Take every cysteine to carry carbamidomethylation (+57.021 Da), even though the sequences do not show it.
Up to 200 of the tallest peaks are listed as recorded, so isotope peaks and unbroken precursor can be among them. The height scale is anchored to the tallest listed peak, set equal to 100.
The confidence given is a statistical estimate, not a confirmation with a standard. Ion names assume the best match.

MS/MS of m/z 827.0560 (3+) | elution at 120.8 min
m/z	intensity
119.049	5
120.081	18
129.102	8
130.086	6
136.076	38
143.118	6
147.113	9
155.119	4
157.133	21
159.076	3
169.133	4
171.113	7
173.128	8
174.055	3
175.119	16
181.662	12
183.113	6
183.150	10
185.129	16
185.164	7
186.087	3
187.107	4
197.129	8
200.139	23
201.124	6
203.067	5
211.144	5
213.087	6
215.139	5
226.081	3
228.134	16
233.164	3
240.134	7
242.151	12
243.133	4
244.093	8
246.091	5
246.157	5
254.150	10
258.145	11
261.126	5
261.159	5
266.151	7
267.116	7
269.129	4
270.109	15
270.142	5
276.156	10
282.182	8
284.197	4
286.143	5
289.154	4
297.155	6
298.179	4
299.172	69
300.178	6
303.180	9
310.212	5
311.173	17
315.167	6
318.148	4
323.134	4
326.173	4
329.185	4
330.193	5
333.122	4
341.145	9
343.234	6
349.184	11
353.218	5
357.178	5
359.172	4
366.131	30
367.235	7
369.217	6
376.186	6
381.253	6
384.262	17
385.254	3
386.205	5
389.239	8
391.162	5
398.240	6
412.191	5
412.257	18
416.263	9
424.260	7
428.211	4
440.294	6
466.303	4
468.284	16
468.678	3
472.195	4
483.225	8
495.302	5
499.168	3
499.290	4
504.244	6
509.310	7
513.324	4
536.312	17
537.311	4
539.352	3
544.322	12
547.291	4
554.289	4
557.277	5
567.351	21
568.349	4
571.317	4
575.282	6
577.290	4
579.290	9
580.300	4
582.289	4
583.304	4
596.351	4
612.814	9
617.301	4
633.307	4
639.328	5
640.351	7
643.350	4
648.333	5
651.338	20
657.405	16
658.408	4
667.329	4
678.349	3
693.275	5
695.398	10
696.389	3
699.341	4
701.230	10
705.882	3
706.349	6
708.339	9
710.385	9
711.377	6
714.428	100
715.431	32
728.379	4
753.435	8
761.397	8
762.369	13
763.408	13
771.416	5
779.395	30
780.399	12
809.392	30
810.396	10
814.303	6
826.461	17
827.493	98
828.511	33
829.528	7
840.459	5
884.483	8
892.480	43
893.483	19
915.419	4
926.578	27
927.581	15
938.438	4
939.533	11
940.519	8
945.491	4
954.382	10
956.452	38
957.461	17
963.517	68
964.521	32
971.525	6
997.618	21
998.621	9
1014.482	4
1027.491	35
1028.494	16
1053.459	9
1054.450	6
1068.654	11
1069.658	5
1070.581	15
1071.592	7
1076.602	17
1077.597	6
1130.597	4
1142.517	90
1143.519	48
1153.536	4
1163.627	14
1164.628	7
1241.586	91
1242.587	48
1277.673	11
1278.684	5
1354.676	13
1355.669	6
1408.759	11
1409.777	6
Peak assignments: F immonium = 120.081, y1-H2O = 129.102, y1-NH3 = 130.086, Y immonium = 136.076, y1 = 147.113, b2 = 203.067, y2-H2O = 258.145, y2 = 276.156, int NSL-H2O = 297.155, int NSL = 315.167, int GM[+15.9949]L = 318.148, y5^2 = 326.173, int MNS = 333.122, int LQD = 357.178, b3 = 366.131, int DFL = 376.186, int NSLA = 386.205, y3 = 389.239, int QDF = 391.162, int YMGM[+15.9949] = 499.168, int LQDF = 504.244, y4 = 536.312, y4 isotope = 537.311, y5 = 651.338, b6 = 701.230, y6-NH3 = 762.369, y6 = 779.395, y6 isotope = 780.399, b7 = 814.303, y7 = 892.480, y7 isotope = 893.483, b9-H2O = 954.382, y8 = 963.517, y8 isotope = 964.521, y9 = 1076.602, y9 isotope = 1077.597, y10 = 1163.627, y10 isotope = 1164.628, y11 = 1277.673, y11 isotope = 1278.684
Sequence: SDYMGM[+15.9949]LGTVMNSLALQDFLEK - possible; alternatively SDYM[+15.9949]GMLGTVMNSLALQDFLEK - possible
Localization is not certain.
Species: Mycobacterium tuberculosis; Observed mass: 2478.146 Da

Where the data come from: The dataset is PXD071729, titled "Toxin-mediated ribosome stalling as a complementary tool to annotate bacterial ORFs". The specimen is from Mycobacterium tuberculosis H37Rv. The protease here was trypsin. Note that the instrument was Orbitrap Eclipse.